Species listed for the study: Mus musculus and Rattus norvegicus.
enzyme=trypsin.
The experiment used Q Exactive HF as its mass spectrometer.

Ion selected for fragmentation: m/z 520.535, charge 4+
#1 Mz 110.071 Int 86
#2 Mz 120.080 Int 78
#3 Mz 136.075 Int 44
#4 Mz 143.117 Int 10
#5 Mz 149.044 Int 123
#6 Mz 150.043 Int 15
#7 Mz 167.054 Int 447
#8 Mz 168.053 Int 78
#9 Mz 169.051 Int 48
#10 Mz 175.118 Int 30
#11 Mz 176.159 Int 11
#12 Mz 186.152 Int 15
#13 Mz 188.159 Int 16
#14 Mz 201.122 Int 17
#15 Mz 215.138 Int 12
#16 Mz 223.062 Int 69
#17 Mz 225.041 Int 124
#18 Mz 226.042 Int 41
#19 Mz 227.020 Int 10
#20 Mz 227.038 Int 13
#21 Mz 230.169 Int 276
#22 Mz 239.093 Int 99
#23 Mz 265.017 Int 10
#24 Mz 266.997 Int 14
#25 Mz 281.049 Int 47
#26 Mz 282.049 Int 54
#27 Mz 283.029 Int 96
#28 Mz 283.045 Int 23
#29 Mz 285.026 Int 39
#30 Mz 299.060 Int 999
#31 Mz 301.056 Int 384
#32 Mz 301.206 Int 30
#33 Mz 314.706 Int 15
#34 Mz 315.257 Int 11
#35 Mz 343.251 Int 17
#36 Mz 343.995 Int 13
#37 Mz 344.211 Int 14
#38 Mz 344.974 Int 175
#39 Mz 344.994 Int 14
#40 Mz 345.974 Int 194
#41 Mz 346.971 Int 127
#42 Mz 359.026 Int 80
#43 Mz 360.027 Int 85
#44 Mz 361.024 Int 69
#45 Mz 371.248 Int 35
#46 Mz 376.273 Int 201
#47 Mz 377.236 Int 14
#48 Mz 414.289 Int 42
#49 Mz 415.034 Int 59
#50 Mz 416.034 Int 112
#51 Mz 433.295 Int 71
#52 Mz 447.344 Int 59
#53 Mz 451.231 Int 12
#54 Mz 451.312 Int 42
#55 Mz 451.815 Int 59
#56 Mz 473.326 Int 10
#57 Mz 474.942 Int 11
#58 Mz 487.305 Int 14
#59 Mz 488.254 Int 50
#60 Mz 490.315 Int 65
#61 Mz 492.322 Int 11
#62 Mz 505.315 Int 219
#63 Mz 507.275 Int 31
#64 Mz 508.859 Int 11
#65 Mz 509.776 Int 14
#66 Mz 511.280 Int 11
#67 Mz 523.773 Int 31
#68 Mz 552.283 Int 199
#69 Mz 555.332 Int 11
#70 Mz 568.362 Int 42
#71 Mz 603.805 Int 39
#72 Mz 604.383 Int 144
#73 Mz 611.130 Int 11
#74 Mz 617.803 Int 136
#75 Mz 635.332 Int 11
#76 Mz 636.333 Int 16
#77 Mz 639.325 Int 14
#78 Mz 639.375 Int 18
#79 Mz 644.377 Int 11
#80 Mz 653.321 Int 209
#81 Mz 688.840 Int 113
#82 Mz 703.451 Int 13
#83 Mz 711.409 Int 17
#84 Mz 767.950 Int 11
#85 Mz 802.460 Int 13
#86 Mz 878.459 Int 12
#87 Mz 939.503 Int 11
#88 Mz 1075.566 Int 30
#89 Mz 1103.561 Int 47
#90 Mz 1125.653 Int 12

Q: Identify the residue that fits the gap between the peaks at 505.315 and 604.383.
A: With a residue mass of 99.068, valine (V) matches the gap of 99.068.

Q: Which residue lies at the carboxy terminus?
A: Lysine [K].

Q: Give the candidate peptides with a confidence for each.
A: {"[+229.1629]-RAAQLC[+45.9877]GAGMAAVVEK[+229.1629]": "very high, 99%"}

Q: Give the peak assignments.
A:
intact tag 230.169
y1+ 376.273
b6-NH3++ 451.231
y2-H2O+ 487.305
b7++ 488.254
y2+ 505.315
b8++ 523.773
b9++ 552.283
y3+ 604.383
b10++ 617.803
b4-NH3+ 639.375
b11++ 653.321
b12++ 688.840
y4+ 703.451
a9+ 1075.566
b9+ 1103.561

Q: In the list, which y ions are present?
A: y1, y2, y3 and y4.

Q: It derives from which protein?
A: Hexokinase-1 (Hk1, P17710, Mus musculus), residues 885 to 900 (shared; other genes: 1).

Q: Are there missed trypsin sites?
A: 1, namely after R1.

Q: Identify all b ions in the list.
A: b7, b8, b9, b10, b11 and b12.